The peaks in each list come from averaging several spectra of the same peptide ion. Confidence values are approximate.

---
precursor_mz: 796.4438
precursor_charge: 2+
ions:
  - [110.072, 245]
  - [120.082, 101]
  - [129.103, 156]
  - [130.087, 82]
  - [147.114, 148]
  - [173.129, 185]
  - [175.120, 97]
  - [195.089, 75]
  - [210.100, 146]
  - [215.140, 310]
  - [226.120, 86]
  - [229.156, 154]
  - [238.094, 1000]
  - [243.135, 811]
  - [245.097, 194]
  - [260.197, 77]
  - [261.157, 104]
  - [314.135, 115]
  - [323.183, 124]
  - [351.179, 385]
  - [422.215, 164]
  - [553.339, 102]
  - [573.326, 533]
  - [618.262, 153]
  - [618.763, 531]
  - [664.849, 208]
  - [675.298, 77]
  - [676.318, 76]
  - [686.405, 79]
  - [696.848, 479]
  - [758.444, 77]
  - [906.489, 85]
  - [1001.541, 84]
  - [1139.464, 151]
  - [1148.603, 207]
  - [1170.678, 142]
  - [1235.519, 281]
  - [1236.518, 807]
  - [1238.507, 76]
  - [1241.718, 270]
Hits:
- [Carbamyl]-GHIAGSINLLPSEIK, probability 0.99
Modified residues: carbamylation on the N-terminus
Elemental formula: C70H118N20O22
Bond coverage: 7 of 14
From protein: Uncharacterized protein YibN (yibN, P0AG27)
Residues: 68-82
Stretches of unproven order: G1-H2, G5-L9, P11-E13
Identified fragments: 238.094 = b2 | 573.326 = y5 | 351.179 = b3 | 1241.718 = y12 | 110.072 = immonium H | 422.215 = b4 | 129.103 = y1-H2O | 147.114 = y1 | 210.100 = a2 | 1170.678 = y11 | 323.183 = a3 | 314.135 = internal PSE | 906.489 = b9 | 130.087 = y1-NH3 | 686.405 = y6 | 260.197 = y2

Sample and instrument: The origin of the sample is Escherichia coli. The peptide ions were fragmented by HCD.